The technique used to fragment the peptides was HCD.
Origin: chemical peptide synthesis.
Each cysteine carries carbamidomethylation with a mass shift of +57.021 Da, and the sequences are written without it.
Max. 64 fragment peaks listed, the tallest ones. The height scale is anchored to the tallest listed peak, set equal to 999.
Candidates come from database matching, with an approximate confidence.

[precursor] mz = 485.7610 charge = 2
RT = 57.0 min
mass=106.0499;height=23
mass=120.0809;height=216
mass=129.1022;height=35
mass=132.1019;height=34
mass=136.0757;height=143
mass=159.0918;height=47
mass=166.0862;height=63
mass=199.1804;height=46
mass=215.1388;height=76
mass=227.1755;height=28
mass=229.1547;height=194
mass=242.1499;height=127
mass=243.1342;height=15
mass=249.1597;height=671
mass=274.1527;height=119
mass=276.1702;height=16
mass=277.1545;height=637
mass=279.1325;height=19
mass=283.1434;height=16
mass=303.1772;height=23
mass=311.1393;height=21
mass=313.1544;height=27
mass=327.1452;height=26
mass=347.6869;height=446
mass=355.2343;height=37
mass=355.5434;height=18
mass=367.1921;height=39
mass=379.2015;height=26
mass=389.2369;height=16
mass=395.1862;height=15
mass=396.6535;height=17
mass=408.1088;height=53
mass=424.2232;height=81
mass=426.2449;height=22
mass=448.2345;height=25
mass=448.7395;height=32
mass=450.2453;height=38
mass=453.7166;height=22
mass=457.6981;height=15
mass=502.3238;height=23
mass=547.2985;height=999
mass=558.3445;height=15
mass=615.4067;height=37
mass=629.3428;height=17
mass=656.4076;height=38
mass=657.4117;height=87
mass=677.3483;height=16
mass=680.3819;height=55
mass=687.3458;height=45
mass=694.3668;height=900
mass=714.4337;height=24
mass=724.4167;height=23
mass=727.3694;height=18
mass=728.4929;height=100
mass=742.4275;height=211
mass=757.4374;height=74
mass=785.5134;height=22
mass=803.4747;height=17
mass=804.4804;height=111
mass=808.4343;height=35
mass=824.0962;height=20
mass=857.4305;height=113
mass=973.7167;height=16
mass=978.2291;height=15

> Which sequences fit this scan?
LYFPFRQ (secure, 99%)

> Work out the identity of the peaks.
mz,ion
120.0809,imm. F
136.0757,imm. Y
249.1597,a2+
274.1527,y4++
277.1545,b2+
283.1434,YF-CO internal
303.1772,y2+
311.1393,YF internal
347.6869,y5++
424.2232,b3+
450.2453,y3+
547.2985,y4+
694.3668,y5+
857.4305,y6+